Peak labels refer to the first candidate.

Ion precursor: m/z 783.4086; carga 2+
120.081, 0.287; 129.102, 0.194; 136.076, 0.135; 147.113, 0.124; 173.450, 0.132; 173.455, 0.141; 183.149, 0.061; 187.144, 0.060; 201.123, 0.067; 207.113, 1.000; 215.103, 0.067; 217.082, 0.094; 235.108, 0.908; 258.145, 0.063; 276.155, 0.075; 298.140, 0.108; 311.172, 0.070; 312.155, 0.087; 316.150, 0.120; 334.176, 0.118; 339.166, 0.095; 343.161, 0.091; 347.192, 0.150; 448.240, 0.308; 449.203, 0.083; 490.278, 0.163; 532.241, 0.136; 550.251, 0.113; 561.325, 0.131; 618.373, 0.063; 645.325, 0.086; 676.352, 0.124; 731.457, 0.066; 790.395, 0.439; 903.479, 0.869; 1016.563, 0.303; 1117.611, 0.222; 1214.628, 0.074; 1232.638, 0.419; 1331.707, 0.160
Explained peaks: 147.11 y1, 276.16 y2, 347.19 y3, 448.24 y4, 561.33 y5, 676.35 y6, 790.40 y7, 903.48 y8, 1016.56 y9, 1117.61 y10, 1232.64 y11, 1331.71 y12, 235.11 b2, 334.18 b3, 449.20 b4, 550.25 b5, 129.10 y1-H2O, 258.15 y2-H2O, 1214.63 y11-H2O, 532.24 b5-H2O, 645.33 b6-H2O, 207.11 a2, 215.10 int VD, 217.08 int DT, 298.14 int VDT-H2O, 316.15 int VDT, 343.16 int LND, 120.08 immonium F
Ranking:
- SFVDTILNDITAEK, probability 99%
Theoretical neutral mass: 1564.7985 Da; Precursor mass error: +2.7 ppm; Explained intensity: 86%; Protein: GGDEF/EAL domain-containing signaling protein (SMUL_1250, A0AA86AKY7); Position in protein: 678-691; Protein's organism: Sulfurospirillum multivorans; Residues whose order the peaks leave open: S1-F2

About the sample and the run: Species in the dataset: Sulfurospirillum multivorans and Sulfurospirillum cavolei NBRC 109482. Experimental condition: material: cells; extract: crude extract, short SDS gel cleanup. The sample was digested using trypsin. Acquired on Orbitrap Fusion with HCD.